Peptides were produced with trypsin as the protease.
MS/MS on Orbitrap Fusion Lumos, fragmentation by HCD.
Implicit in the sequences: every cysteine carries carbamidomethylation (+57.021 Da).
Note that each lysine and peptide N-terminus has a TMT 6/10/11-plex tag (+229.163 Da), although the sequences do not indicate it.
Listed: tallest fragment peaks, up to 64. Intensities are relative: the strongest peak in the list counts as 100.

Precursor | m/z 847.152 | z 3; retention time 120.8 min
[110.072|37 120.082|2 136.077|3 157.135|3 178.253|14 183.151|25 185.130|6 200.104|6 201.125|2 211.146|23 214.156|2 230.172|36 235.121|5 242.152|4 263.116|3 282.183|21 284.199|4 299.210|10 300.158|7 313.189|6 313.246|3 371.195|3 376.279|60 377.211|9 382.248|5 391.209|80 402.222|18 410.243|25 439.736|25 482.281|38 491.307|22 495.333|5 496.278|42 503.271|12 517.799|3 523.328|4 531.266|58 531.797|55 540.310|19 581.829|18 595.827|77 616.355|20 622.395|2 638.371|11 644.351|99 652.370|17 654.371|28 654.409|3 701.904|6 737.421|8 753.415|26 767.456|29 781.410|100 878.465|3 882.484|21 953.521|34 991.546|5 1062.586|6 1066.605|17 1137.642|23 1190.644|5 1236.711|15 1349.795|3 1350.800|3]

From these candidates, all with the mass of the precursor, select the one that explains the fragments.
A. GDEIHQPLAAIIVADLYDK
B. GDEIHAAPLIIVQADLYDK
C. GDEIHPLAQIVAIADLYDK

The answer is C. Matched b and y ions by option: 14 for A, 11 for B and 26 for C.

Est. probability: 0.99
Explained peaks: 110.072: imm. H; 136.077: imm. Y; 157.135: int(LA-CO); 183.151: int(PL-CO); 185.130: int(LA); 200.104: int(AQ); 211.146: int(PL); 214.156: int(QI-CO); 230.172: intact tag; 235.121: int(HP); 242.152: int(QI); 282.183: int(PLA); 284.199: int(IVA); 300.158: int(IAD); 313.189: int(LAQ); 371.195: int(AIAD); 376.279: y(1); 391.209: b(5)^2; 402.222: b(2); 410.243: int(PLAQ); 439.736: b(6)^2; 491.307: y(2); 496.278: b(7)^2; 503.271: a(3); 523.328: int(PLAQI); 531.266: b(3); 531.797: b(8)^2; 595.827: b(9)^2; 616.355: a(4); 622.395: int(PLAQIV); 644.351: b(4); 652.370: b(10)^2; 654.371: y(3); 701.904: b(11)^2; 737.421: b(12)^2; 753.415: a(5); 767.456: y(4); 781.410: b(5); 878.465: b(6); 882.484: y(5); 953.521: y(6); 991.546: b(7); 1062.586: b(8); 1066.605: y(7); 1137.642: y(8); 1190.644: b(9); 1236.711: y(9); 1349.795: y(10); 1350.800: y(10) 13C